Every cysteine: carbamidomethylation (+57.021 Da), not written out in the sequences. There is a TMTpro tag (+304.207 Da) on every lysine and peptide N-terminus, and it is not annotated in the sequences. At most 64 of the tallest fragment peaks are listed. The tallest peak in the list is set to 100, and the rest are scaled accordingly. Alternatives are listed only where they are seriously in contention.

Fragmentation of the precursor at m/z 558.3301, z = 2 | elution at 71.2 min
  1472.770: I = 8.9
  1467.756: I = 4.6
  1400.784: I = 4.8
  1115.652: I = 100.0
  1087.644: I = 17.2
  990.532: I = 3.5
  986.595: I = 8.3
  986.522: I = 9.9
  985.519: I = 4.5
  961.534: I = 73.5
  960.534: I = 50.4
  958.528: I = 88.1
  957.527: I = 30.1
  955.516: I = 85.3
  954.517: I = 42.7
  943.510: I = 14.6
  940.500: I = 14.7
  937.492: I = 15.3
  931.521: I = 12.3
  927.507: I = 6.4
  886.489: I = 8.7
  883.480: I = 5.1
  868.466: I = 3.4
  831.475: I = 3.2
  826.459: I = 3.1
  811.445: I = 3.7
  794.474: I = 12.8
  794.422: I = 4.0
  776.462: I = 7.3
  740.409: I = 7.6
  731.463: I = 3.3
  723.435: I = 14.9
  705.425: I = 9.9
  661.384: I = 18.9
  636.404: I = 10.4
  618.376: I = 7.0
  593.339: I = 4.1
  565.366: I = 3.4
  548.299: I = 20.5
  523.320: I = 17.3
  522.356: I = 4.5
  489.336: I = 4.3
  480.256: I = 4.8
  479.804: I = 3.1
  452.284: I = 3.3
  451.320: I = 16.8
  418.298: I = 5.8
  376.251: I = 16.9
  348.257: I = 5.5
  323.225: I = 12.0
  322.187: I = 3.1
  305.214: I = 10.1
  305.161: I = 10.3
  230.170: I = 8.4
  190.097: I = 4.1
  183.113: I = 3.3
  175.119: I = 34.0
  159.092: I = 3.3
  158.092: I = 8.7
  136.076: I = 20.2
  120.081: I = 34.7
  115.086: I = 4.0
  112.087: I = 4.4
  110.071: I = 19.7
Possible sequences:
* AFLSAFR | 0.99
Matched intensity: 31%
Bond coverage: 6 of 6
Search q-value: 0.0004
Source protein: Neuropeptide Y receptor type 2 (Npy2r, Q9ERC0)
Location: 335-341
Species: Rattus norvegicus
Residues the ladder does not order: none
Marked peaks: 175.119 [y(1)] | 322.187 [y(2)] | 480.256 [y(4)] | 593.339 [y(5)] | 740.409 [y(6)] | 376.251 [b(1)] | 523.320 [b(2)] | 636.404 [b(3)] | 723.435 [b(4)] | 794.474 [b(5)] | 158.092 [y(1)-NH3] | 305.161 [y(2)-NH3] | 705.425 [b(4)-H2O] | 776.462 [b(5)-H2O] | 348.257 [a(1)] | 1115.652 [parent] | 112.087 [imm. R-NH3] | 120.081 [imm. F] | 305.214 [whole tag]

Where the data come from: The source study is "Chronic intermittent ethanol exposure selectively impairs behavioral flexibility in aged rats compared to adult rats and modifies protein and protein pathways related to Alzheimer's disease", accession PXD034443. The analysed material came from Rattus norvegicus. Protease used: trypsin. These spectra were measured on Q Exactive HF.